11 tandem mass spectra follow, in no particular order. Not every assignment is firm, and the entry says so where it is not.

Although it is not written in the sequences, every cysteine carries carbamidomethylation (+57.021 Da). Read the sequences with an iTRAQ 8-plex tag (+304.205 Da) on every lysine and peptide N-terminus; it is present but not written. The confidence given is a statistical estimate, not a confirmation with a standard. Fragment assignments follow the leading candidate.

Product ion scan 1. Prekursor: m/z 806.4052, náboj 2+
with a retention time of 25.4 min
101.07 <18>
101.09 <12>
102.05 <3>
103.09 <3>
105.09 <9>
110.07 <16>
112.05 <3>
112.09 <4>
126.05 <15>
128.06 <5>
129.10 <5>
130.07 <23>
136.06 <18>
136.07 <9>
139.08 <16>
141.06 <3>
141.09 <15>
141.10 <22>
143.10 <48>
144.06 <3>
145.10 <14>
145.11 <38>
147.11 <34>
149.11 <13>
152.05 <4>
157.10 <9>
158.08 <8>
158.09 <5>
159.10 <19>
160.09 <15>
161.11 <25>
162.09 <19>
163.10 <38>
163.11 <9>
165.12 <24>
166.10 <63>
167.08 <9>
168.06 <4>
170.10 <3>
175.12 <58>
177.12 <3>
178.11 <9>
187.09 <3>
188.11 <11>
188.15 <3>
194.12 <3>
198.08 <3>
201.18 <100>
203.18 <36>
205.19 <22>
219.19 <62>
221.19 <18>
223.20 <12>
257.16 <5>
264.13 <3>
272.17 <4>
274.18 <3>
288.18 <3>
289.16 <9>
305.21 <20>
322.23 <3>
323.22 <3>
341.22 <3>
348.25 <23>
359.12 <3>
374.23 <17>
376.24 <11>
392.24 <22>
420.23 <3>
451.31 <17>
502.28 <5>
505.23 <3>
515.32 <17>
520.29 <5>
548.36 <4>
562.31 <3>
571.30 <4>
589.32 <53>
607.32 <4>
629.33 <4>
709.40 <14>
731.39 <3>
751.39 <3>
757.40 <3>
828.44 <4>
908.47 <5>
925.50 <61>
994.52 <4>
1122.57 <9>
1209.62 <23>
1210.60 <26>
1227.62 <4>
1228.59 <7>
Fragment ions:
ion	m/z
y1 +R	175.12
y2 +V	274.18
y4 +QI	515.32
y6 +SE	731.39
y7 +P	828.44
y8 +P	925.50
b1 +S	392.24
b2 +Q	520.29
y1-NH3	158.09
y2-NH3	257.16
y8-NH3	908.47
y9-H3PO4	994.52
y10-H3PO4	1122.57
b2-H2O	502.28
b3-H3PO4	589.32
Q immonium	101.07
E immonium	102.05
R-NH3 immonium	112.09
cleaved tag	305.21
Plausible peptides:
* SQS[Phospho]PPSEQIVR - near certain, 99%
Mass error: -0.8 ppm
Explained intensity: 22%
Measured neutral mass: 1610.796 Da
Residues whose order the peaks leave open: S6-E7, Q8-I9

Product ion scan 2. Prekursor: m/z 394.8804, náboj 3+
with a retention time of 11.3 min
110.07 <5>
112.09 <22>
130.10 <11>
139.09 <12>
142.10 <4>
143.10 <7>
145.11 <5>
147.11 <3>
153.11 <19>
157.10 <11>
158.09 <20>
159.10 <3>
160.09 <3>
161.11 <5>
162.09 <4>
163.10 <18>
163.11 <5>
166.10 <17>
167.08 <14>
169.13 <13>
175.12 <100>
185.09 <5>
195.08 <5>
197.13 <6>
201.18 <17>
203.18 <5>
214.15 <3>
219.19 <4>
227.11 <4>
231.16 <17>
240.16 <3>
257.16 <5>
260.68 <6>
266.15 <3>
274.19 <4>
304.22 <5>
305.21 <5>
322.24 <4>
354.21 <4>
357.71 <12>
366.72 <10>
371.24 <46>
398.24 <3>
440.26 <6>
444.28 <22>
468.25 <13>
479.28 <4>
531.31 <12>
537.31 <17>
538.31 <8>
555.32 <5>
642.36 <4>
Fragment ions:
ion	m/z
y1 +R	175.12
y2 +V	274.19
y3 +P	371.24
b1++ +R	231.16
y1-NH3	158.09
y2-NH3	257.16
y3-NH3	354.21
y4-H3PO4	440.26
y5-H3PO4	537.31
b2-NH3	531.31
b4-H3PO4++	357.71
SP-CO internal	157.10
SP-H2O internal	167.08
PV-CO internal	169.13
SP internal	185.09
PV internal	197.13
R-NH3 immonium	112.09
Plausible peptides:
* RSPS[Phospho]PVR - likely, 75%
* RS[Phospho]PSPVR - long shot, 20%
Same sequence; the site is what is uncertain.
Measured neutral mass: 1181.619 Da

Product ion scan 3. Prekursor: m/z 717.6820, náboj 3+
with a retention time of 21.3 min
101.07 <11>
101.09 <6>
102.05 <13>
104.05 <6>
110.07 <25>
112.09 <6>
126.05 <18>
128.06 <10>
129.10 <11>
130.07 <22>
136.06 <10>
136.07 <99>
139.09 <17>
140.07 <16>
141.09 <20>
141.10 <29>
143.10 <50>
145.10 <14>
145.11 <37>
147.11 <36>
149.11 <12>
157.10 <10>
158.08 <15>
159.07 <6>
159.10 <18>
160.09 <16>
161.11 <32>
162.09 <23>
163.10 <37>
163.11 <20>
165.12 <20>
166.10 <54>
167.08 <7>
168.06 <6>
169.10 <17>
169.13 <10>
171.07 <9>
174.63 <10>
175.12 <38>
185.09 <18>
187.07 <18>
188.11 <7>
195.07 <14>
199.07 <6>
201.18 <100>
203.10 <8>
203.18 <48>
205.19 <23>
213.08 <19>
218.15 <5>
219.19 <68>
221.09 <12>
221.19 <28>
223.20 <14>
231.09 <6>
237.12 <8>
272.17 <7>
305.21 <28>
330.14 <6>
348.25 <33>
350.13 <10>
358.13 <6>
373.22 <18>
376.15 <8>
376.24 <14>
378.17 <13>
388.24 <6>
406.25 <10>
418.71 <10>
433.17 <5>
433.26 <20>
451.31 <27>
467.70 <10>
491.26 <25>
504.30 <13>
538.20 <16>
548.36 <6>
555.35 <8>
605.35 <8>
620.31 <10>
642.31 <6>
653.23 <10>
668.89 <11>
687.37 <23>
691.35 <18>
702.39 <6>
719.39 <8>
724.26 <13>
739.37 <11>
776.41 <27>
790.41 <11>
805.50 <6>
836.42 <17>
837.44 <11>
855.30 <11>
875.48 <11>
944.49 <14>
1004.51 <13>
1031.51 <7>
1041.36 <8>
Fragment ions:
ion	m/z
y1 +R	175.12
y3 +PT	373.22
y8++	467.70
b1 +Q	433.26
b2 +A	504.30
b3 +T	605.35
b5 +GG	719.39
b6 +G	776.41
b7 +V	875.48
y6-H3PO4	642.31
y7-H3PO4	739.37
y8-H3PO4	836.42
y8-H3PO4++	418.71
y10-H3PO4	1004.51
b8-H2O	944.49
Q immonium	101.07
E immonium	102.05
R-NH3 immonium	112.09
cleaved tag	305.21
Plausible peptides:
* QATGGGVSSPAPPAES[Phospho]PTR - very likely, 90%
Mass error: -3.3 ppm
Explained intensity: 16%
Measured neutral mass: 2150.024 Da
Residues whose order the peaks leave open: S8-A11, P12-S16, P17-T18

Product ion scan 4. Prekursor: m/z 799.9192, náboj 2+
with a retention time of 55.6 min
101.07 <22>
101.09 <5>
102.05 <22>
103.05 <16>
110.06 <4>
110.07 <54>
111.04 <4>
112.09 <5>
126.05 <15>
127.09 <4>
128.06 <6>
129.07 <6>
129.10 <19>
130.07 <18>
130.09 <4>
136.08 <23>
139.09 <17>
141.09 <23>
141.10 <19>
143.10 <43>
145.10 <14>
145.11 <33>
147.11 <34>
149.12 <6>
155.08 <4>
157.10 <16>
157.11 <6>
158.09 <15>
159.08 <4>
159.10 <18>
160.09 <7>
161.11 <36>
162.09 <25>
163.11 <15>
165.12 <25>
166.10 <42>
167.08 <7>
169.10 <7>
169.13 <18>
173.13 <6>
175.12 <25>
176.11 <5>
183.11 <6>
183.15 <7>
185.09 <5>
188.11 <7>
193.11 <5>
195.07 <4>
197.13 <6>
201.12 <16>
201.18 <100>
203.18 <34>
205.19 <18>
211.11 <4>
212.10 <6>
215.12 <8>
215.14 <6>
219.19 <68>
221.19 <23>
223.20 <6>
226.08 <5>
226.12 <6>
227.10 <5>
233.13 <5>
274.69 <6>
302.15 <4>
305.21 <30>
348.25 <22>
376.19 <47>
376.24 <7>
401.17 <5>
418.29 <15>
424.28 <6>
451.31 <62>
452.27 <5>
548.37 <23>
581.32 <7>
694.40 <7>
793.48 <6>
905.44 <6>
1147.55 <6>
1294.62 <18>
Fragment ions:
ion	m/z
y1 +R	175.12
y4 +GSG	376.19
y9	905.44
y11 +EL	1147.55
b1 +F	452.27
b2 +E	581.32
b3 +L	694.40
b4 +V	793.48
y1-H2O	157.11
y1-NH3	158.09
y3-NH3	302.15
a1	424.28
E immonium	102.05
R-NH3 immonium	112.09
Plausible peptides:
* FELVVSEDGSGR - very likely, 90%
Mass error: -1.0 ppm
Explained intensity: 12%
Measured neutral mass: 1597.824 Da
Residues whose order the peaks leave open: V5-D8, G9-G11

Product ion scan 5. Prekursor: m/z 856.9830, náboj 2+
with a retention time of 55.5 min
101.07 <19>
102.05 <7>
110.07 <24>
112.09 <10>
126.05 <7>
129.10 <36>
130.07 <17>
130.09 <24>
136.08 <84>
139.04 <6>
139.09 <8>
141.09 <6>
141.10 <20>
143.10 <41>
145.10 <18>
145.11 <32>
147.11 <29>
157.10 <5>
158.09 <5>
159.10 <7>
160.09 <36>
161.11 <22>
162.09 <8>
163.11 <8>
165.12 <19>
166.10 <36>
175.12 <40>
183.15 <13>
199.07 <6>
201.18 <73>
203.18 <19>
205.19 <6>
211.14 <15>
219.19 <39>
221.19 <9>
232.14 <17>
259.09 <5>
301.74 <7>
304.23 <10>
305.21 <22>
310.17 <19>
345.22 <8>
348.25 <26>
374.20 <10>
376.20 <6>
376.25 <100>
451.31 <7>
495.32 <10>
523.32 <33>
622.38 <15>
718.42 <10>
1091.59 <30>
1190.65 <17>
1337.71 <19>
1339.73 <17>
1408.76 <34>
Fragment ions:
ion	m/z
y1 +R	175.12
y2 +G	232.14
y3 +I	345.22
y6 +PLY	718.42
y10	1091.59
y11 +V	1190.65
y12 +F	1337.71
b1 +A	376.25
b2 +F	523.32
b3 +V	622.38
y1-NH3	158.09
a1	348.25
a2	495.32
PLY internal	374.20
R-NH3 immonium	112.09
Y immonium	136.08
Plausible peptides:
* AFVSANTPLYIGR - near certain, 99%
Mass error: -2.9 ppm
Explained intensity: 37%
Measured neutral mass: 1711.951 Da
Residues whose order the peaks leave open: S4-T7, P8-Y10

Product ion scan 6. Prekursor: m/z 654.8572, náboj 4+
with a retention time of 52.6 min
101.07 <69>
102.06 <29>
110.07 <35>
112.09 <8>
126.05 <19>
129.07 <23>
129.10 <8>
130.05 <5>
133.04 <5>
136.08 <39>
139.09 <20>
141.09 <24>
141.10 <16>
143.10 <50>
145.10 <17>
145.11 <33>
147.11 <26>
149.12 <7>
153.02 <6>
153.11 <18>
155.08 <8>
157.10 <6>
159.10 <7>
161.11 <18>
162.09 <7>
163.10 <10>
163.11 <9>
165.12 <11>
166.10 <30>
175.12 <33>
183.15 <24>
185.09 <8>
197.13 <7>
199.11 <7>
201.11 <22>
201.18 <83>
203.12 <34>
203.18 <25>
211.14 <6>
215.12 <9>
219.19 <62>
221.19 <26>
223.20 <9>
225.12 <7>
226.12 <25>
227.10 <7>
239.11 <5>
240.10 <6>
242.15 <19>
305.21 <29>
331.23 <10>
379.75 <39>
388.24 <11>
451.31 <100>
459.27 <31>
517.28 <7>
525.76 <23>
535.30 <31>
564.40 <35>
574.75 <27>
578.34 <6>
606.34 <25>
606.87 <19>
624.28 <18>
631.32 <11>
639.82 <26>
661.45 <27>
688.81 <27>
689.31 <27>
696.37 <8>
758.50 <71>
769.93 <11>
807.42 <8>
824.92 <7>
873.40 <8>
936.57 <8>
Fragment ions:
ion	m/z
y1 +K	451.31
y2 +L	564.40
y3 +P	661.45
y3++	331.23
y4 +P	758.50
y4++	379.75
b6++	574.75
b7++ +V	624.28
b8++ +E	688.81
b11++ +LQQ	873.40
b6-H3PO4++	525.76
b8-H3PO4++	639.82
Q immonium	101.07
E immonium	102.06
R-NH3 immonium	112.09
Y immonium	136.08
cleaved tag	305.21
b8++ 13C	689.31
Plausible peptides:
* YRNS[Phospho]QDVELQQLPPLK - very likely, 95%
Mass error: +2.4 ppm
Explained intensity: 37%
Measured neutral mass: 2615.400 Da
Residues whose order the peaks leave open: Y1-D6, L9-Q11

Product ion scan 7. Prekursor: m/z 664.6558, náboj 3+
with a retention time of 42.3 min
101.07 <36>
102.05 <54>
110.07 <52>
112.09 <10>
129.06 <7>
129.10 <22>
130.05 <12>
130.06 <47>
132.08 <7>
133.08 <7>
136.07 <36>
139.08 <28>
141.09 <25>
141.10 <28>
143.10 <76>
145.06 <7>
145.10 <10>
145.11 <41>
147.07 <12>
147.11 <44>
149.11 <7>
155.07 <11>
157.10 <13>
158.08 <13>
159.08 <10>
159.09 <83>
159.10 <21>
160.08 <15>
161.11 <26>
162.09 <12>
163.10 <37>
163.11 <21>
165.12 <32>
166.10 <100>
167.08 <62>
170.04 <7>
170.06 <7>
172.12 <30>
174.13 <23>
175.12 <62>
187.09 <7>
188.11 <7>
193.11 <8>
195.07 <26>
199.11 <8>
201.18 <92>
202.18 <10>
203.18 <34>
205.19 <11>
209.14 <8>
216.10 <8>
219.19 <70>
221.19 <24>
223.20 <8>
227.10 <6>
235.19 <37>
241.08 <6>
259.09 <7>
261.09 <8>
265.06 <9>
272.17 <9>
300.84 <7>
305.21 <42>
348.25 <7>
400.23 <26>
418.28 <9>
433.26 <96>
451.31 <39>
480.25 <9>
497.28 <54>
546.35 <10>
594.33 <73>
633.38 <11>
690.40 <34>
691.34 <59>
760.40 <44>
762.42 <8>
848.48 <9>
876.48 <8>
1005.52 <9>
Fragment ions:
ion	m/z
y1 +R	175.12
y3 +PQ	400.23
y4 +P	497.28
y5 +P	594.33
b1 +Q	433.26
b2 +I	546.35
b3 +S	633.38
b4 +G	690.40
b5 +W	876.48
b6 +E	1005.52
y4-NH3	480.25
y7-H3PO4	760.40
a5	848.48
Q immonium	101.07
E immonium	102.05
R-NH3 immonium	112.09
W immonium	159.09
cleaved tag	305.21
Plausible peptides:
* QISGWEEPS[Phospho]PPPQR - near certain, 99%
Mass error: -0.0 ppm
Explained intensity: 32%
Measured neutral mass: 1990.946 Da
Residues whose order the peaks leave open: E7-S9, P12-Q13

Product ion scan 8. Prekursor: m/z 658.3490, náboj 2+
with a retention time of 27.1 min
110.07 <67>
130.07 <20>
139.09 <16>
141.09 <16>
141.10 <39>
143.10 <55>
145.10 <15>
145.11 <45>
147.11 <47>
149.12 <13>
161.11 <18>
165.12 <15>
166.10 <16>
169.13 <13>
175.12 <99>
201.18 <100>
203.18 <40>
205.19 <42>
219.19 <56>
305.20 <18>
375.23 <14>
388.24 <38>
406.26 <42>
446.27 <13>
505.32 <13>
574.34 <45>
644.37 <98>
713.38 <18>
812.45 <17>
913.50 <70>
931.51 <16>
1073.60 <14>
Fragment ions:
ion	m/z
y1 +R	175.12
y3 +SI	375.23
y4 +A	446.27
y6 +PT	644.37
b1 +T	406.26
y7-H3PO4	713.38
b3-H3PO4	574.34
Plausible peptides:
* TVS[Phospho]PTASIR - near certain, 99%
Mass error: -1.3 ppm
Explained intensity: 29%
Measured neutral mass: 1314.683 Da
Residues whose order the peaks leave open: V2-S3, P4-T5, S7-I8

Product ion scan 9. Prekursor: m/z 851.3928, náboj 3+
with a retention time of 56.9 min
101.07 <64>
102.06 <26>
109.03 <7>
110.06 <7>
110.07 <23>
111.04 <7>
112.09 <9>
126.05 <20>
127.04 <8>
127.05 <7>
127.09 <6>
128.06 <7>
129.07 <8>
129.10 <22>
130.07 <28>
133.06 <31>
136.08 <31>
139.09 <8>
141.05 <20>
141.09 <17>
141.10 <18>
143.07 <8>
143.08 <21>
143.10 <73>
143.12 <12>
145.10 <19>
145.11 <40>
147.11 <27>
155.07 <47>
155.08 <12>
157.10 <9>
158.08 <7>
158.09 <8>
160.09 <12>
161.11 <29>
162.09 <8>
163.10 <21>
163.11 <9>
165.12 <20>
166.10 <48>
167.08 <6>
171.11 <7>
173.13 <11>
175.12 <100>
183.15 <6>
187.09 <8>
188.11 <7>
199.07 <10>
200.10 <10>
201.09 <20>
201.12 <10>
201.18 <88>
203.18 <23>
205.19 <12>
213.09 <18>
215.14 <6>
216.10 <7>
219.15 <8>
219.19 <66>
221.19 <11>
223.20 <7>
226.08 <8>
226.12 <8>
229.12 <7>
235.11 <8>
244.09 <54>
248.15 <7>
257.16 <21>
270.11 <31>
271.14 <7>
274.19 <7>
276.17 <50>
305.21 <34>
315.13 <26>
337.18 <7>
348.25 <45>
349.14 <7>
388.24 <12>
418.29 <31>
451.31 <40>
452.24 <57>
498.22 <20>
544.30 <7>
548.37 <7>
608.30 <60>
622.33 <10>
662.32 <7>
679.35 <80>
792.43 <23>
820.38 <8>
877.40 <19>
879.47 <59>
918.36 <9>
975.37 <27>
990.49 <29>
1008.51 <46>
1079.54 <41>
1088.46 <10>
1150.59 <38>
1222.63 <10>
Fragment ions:
ion	m/z
y1 +R	175.12
y2 +V	274.19
y5 +NSF	622.33
y6 +G	679.35
y7 +L	792.43
y8 +S	879.47
y9 +E	1008.51
y10 +A	1079.54
y11 +A	1150.59
b1 +M[Oxidation]	452.24
b5	918.36
b6 +G	975.37
b7 +L	1088.46
y1-NH3	158.09
y2-NH3	257.16
y6-NH3	662.32
b3-H3PO4	608.30
b5-H3PO4	820.38
b6-H3PO4	877.40
b7-H3PO4	990.49
PDG internal	270.11
QAA internal	271.14
DQA internal	315.13
PDGLD internal	498.22
Q immonium	101.07
E immonium	102.06
R-NH3 immonium	112.09
Plausible peptides:
* M[Oxidation]SS[Phospho]PDGLDQAAAESLGNSFVR - very likely, 85%
* M[Oxidation]S[Phospho]SPDGLDQAAAESLGNSFVR - long shot, 15%
Same sequence; the site is what is uncertain.
Mass error: -0.1 ppm
Explained intensity: 38%
Measured neutral mass: 2551.157 Da
Residues whose order the peaks leave open: S2-D5, D8-A10, N17-F19

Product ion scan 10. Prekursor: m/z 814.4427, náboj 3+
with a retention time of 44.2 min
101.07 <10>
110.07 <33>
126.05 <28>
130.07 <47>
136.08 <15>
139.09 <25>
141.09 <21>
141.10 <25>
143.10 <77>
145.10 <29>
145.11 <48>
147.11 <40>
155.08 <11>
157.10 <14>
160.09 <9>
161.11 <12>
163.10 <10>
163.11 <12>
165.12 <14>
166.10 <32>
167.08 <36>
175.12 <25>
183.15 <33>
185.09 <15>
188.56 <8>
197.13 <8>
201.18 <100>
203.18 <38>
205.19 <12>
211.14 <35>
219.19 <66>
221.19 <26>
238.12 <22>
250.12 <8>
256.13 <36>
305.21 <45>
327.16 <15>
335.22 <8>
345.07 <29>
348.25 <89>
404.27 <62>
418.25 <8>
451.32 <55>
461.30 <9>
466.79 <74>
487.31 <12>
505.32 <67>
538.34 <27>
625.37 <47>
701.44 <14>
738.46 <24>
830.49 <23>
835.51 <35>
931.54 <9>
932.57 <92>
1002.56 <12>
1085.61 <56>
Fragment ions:
ion	m/z
y1 +K	451.32
y2 +S	538.34
y3 +S	625.37
y4 +L	738.46
y5 +P	835.51
y5++	418.25
y6 +P	932.57
y6++	466.79
b1 +V	404.27
b2 +T	505.32
b4 +PV	701.44
b5 +E	830.49
b6 +T	931.54
b7 +A	1002.56
b2-H2O	487.31
b8-H3PO4	1085.61
PSA internal	256.13
PSAA internal	327.16
cleaved tag	305.21
Plausible peptides:
* VTPVETAT[Phospho]PSAAPPLSSK - very likely, 90%
* VTPVET[Phospho]ATPSAAPPLSSK - long shot, 5%
Same sequence; the site is what is uncertain.
Mass error: -0.5 ppm
Explained intensity: 40%
Measured neutral mass: 2440.306 Da
Residues whose order the peaks leave open: P3-V4, T8-A12

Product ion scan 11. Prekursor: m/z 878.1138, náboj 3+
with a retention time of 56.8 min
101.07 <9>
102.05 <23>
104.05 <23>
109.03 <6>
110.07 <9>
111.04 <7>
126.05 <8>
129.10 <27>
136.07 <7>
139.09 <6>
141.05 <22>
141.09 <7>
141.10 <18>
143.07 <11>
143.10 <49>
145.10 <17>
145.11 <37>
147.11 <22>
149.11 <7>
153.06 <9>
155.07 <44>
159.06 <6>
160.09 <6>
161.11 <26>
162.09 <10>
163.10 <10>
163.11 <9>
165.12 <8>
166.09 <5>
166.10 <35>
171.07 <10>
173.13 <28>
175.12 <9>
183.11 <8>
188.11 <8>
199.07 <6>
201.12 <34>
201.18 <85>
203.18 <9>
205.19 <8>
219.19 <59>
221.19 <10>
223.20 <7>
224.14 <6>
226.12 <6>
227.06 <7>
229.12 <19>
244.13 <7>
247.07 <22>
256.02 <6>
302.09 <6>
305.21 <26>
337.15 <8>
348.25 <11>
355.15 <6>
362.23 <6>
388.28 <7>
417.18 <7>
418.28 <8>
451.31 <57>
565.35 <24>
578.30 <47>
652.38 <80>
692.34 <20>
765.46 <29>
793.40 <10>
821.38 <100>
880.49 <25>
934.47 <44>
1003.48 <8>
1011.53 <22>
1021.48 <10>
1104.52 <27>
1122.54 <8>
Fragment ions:
ion	m/z
y1 +K	451.31
y2 +N	565.35
y3 +S	652.38
y4 +I	765.46
y5 +D	880.49
y6 +M	1011.53
b1 +G	362.23
b3 +TD	578.30
b5 +GG	692.34
b6 +E	821.38
b7 +L	934.47
b9 +ST	1122.54
b8-H2O	1003.48
b9-H2O	1104.52
EDG internal	302.09
E immonium	102.05
M immonium	104.05
cleaved tag	305.21
Plausible peptides:
* GTDGGELSTVEDGVMDISNK - very likely, 90%
Mass error: +1.4 ppm
Explained intensity: 40%
Measured neutral mass: 2631.320 Da
Residues whose order the peaks leave open: T2-D3, S8-T9, V10-V14

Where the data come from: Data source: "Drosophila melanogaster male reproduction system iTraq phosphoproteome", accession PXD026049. Material from Drosophila melanogaster was analysed. The study asks how Wolbachia (wMel) infection changes the phosphoproteome of the male reproductive system of Drosophila melanogaster, in relation to spermatogenesis. Male reproductive systems from Wolbachia-infected flies and uninfected (Wolbachia-free) flies were compared in three biological replicates each using iTRAQ labelling and phosphopeptide enrichment. Sample conditions: material: male reproductive system (testis, accessory gland, ejaculatory duct, ejaculatory bulb); extract: TiO2 phosphopeptide enrichment; mixed conditions: Wolbachia wMel-infected and uninfected males, 3 replicates each. Proteolysis was carried out with trypsin. The instrument was Q Exactive HF, and the fragmentation method was HCD.